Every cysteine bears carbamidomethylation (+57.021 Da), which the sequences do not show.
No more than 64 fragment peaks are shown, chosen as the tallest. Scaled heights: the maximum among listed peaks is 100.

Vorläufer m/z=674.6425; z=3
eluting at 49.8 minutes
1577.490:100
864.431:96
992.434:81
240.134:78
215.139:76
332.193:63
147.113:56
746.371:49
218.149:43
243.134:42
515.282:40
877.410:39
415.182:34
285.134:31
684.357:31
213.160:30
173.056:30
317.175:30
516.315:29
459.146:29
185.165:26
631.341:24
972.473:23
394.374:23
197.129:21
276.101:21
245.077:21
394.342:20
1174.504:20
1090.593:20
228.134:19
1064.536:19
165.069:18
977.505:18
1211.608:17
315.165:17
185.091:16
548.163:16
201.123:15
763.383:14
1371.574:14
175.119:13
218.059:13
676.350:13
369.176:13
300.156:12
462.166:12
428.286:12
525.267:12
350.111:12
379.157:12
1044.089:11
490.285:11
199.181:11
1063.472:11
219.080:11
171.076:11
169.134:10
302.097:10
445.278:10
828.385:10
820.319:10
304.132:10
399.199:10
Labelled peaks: 147.113 = y1+ | 218.149 = y2+ | 332.193 = y3+ | 445.278 = y4+ | 516.315 = y5+ | 631.341 = y6+ | 746.371 = y7+ | 877.410 = y8+ | 992.434 = y9+ | 1063.472 = y10+ | 243.134 = b2+ | 300.156 = b3+ | 415.182 = b4+ | 684.357 = b7+ | 201.123 = y2-NH3+ | 315.165 = y3-NH3+ | 1174.504 = y11-NH3+ | 215.139 = a2+ | 302.097 = internal EGD | 304.132 = internal GVM(ox) | 462.166 = internal M(ox)QAD
Top hit: LEGDIGVM(ox)QADMDDAINAK (confidence 99%)
Modified residues: oxidation on M8; Theoretical neutral mass: 2020.9082 Da; Precursor mass error: -1.2 ppm; Bond coverage: 14 of 18; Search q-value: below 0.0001; Neutral mass: 2020.906 Da; Residues the ladder does not order: L1-E2, I5-V7, M8-Q9
Further peaks fit a co-eluting peptide: GTVLLTSADELTK (2+, m/z 674.37): 490.285 = y4+ | 676.350 = y6+ | 763.383 = y7+ | 864.431 = y8+ | 1090.593 = y10+

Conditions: The origin of the sample is Schistosoma mansoni. The sample: material: esophageal fragment; time: adult, 45 days after mouse infection. Digestion of the proteins employed trypsin.